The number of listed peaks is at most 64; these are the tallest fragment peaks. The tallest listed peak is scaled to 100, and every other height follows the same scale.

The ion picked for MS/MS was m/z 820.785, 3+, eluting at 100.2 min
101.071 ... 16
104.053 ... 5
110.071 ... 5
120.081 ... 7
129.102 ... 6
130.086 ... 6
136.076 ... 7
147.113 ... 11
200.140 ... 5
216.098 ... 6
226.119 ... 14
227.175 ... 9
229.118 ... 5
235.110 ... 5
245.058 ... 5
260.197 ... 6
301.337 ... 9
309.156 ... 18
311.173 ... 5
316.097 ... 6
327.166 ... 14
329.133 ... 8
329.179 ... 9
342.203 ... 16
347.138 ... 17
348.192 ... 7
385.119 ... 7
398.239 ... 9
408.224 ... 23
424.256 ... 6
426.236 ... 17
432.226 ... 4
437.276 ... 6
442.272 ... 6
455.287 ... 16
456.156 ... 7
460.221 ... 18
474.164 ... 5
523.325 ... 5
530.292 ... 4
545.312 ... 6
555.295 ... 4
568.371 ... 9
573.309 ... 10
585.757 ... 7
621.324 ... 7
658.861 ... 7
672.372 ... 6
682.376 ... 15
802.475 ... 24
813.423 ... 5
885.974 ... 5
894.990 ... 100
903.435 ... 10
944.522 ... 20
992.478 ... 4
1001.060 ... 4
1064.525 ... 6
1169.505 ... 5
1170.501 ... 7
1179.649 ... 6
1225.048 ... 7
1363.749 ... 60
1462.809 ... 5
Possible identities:
1. MSQLLVPGATVPSPLRPWGPQTK, 90%
Chemical formula: C112H182N30O30S | Matched intensity: 60% | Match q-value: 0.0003 | From protein: Synapsin-3 (Syn3, Q8JZP2) | Species: Mus musculus | Order not fixed by the main ion series: M1-Q3, P7-T10, P12-S13, P14-R16, P17-W18, G19-T22
Peak annotations: 101.071 imm(Q); 104.053 imm(M); 129.102 y1-H2O+; 130.086 y1-NH3+; 147.113 y1+; 216.098 SQ internal; 226.119 PQ internal; 227.175 LL internal; 309.156 PQT-H2O internal; 311.173 SQL-H2O internal; 327.166 PQT internal; 329.179 SQL internal; 347.138 b3+; 426.236 PGATV internal; 432.226 a4+; 460.221 b4+; 530.292 y5+; 545.312 a5+; 555.295 b5-H2O+; 573.309 b5+; 672.372 b6+; 682.376 y12++; 813.423 y7+; 894.990 y17++; 944.522 y18++; 1001.060 y19++; 1179.649 y10+; 1363.749 y12+; 1462.809 y13+

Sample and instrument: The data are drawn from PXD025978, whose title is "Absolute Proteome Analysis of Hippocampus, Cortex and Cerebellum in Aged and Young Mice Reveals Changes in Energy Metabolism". The sample analysed here came from Mus musculus. Recorded for this sample: strain: C57BL/10J; extract: SDS lysate, MED FASP LysC and trypsin digest. Digestion protease: trypsin. Spectra were acquired by HCD fragmentation; the instrument was Q Exactive HF.